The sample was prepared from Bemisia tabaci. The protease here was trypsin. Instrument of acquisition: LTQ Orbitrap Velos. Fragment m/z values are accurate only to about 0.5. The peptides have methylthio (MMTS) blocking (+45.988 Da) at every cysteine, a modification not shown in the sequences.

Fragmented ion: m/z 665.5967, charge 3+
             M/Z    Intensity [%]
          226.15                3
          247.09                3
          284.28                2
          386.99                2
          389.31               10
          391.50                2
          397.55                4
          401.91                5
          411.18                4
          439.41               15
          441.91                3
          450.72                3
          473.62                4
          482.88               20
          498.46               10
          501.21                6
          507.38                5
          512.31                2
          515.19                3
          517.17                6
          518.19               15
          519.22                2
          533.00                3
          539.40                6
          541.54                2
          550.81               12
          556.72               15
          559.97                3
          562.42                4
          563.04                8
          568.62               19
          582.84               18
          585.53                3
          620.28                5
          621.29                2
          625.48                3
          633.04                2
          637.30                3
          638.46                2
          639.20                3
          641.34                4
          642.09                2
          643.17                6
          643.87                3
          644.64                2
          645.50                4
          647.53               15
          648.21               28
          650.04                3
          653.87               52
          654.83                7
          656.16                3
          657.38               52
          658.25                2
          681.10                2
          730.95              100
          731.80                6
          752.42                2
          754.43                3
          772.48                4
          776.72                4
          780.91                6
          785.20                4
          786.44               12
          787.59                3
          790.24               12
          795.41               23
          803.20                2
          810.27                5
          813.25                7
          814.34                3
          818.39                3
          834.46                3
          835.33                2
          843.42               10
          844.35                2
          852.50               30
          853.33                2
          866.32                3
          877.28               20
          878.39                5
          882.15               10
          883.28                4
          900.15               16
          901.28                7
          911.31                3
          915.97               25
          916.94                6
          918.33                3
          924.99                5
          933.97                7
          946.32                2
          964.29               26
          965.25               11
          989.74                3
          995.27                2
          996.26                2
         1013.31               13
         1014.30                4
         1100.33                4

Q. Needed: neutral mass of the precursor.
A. The neutral mass is 1993.768 Da, from (m/z − 1.00728) × 3.

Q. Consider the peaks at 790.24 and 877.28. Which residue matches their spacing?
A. Difference 87.04, in line with serine (S) (residue mass 87.03).

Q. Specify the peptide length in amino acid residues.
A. It contains 16 residues.

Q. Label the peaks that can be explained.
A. y7++ at 439.41 | y8++ at 482.88 | y4 at 512.31 | b4-NH3 at 518.19 | b4-NH3 isotope at 519.22 | b9-H2O++ at 550.81 | y14+++ at 568.62 | y10++ at 582.84 | y11-H2O++ at 648.21 | y11++ at 657.38 | y12++ at 730.95 | y13-H2O++ at 786.44 | y6 at 790.24 | y13++ at 795.41 | y14-H2O++ at 843.42 | y14++ at 852.50 | y7 at 877.28 | y7 isotope at 878.39 | b7-H2O at 900.15 | b15-H2O++ at 915.97 | b7 at 918.33 | y8 at 964.29 | y8 isotope at 965.25 | b8-H2O at 1013.31 | b8-H2O isotope at 1014.30

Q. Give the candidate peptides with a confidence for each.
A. QYNEFCSLSSECDIHK
Assignment confidence: near certain, 99%
Next best: none in contention

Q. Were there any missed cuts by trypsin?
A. It has none.